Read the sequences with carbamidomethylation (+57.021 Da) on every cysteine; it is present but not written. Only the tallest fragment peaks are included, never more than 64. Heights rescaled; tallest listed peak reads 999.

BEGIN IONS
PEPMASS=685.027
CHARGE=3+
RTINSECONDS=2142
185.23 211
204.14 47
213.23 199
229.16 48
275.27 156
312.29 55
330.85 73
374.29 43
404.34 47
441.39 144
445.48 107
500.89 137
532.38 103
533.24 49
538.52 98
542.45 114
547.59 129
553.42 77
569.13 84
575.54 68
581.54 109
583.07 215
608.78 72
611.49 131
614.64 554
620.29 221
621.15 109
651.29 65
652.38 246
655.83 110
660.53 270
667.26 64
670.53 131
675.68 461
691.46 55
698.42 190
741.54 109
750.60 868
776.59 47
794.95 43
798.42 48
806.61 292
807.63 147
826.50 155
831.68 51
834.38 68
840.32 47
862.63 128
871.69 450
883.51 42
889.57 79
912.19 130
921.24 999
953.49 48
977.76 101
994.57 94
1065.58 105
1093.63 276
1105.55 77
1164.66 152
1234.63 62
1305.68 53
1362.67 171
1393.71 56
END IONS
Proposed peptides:
- VIVEIHGAETDNDKKQTR - high
Elemental formula: C86H145N27O31
Calculated mass: 2052.0600 Da
Share of listed intensity explained: 63%
Source protein: Phosphoinositide phospholipase C (PLCD1, A0A6J0URU8)
Position in protein: 675-692
Neutral mass: 2052.059 Da
Order taken from the database: T10-D11, N12-D13, Q16-R18
Peak identities: 404.34: y3, 532.38: y4, 660.53: y5, 330.85: y5²⁺, 889.57: y7, 445.48: y7²⁺, 1105.55: y9, 553.42: y9²⁺, 1234.63: y10, 1305.68: y11, 1362.67: y12, 750.60: y13²⁺, 500.89: y13³⁺, 538.52: y14³⁺, 871.69: y15²⁺, 581.54: y15³⁺, 921.24: y16²⁺, 614.64: y16³⁺, 977.76: y17²⁺, 652.38: y17³⁺, 213.23: b2, 312.29: b3, 441.39: b4, 691.46: b6, 1164.66: b11, 583.07: b11²⁺, 1393.71: b13, 741.54: y13-H2O²⁺, 862.63: y15-H2O²⁺, 912.19: y16-H2O²⁺, 185.23: a2, 533.24: y4 isotope

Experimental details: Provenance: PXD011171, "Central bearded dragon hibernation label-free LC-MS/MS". The sample is from Pogona vitticeps. The proteins were cleaved with trypsin. Analysis was carried out on Orbitrap Fusion Lumos. Fragment m/z values are accurate only to about 0.5.